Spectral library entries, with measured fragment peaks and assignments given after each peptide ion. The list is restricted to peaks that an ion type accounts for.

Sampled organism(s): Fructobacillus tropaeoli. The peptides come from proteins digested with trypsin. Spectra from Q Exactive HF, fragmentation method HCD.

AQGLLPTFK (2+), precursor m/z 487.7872
70.066 [11] [imm. P]  74.061 [5] [imm. T]  84.045 [6] [imm. Q-NH3]  84.081 [4] [imm. K-NH3]  86.097 [100] [imm. L/I]
101.071 [4] [imm. Q]  120.081 [16] [imm. F]  129.102 [10] [y1-H2O+]  130.086 [6] [y1-NH3+]  143.118 [4] [int GL-CO]
147.113 [10] [y1+]  171.113 [15] [int GL]  172.108 [5] [a2+]  181.097 [7] [int PT-H2O]  183.076 [47] [b2-NH3+]
186.088 [2] [int QG]  199.108 [8] [int PT]  200.103 [40] [b2+]  240.098 [3] [b3-NH3+]  257.125 [13] [b3+]
276.170 [3] [y2-H2O+]  284.197 [10] [int GLL]  294.181 [21] [y2+]  328.165 [7] [int PTF-H2O]  346.174 [3] [int PTF]
377.219 [3] [y3-H2O+]  395.231 [8] [y3+]  443.261 [2] [y8-H2O++]  474.271 [14] [y4-H2O+]  492.281 [71] [y4+]
587.354 [2] [y5-H2O+]  605.366 [12] [y5+]  718.448 [2] [y6+]  775.469 [15] [y7+]
Estimated confidence: near certain

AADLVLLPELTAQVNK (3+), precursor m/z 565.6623
70.066 [60] [imm. P]  72.081 [38] [imm. V]  74.061 [5] [y1++]  84.045 [9] [imm. E-H2O]  84.081 [5] [imm. K-NH3]
86.097 [100] [imm. L/I]  87.056 [6] [imm. N]  101.071 [5] [imm. Q]  102.055 [16] [imm. E]  115.087 [16] [a2+]
129.102 [10] [y1-H2O+]  143.082 [13] [b2+]  147.113 [6] [y1+]  185.164 [6] [int LV-CO]  199.107 [10] [int PE-CO]
201.124 [5] [int DL-CO]  213.160 [12] [int LV]  227.103 [19] [int PE]  228.135 [7] [int QV]  229.118 [7] [int DL]
258.108 [19] [b3+]  261.155 [9] [y2+]  300.153 [3] [int ADL]  301.152 [3] [int TAQ]  326.243 [4] [int LVL]
328.187 [9] [int DLV]  340.186 [7] [int LPE]  343.197 [6] [y3-NH3+]  360.226 [5] [y3+]  371.191 [11] [b4+]
399.224 [4] [int ADLV]  470.262 [9] [b5+]  471.259 [4] [y4-NH3+]  488.282 [3] [y4+]  500.281 [3] [y9++]
559.318 [6] [y5+]  583.342 [5] [b6+]  660.368 [7] [y6+]  773.458 [4] [y7+]
Estimated confidence: near certain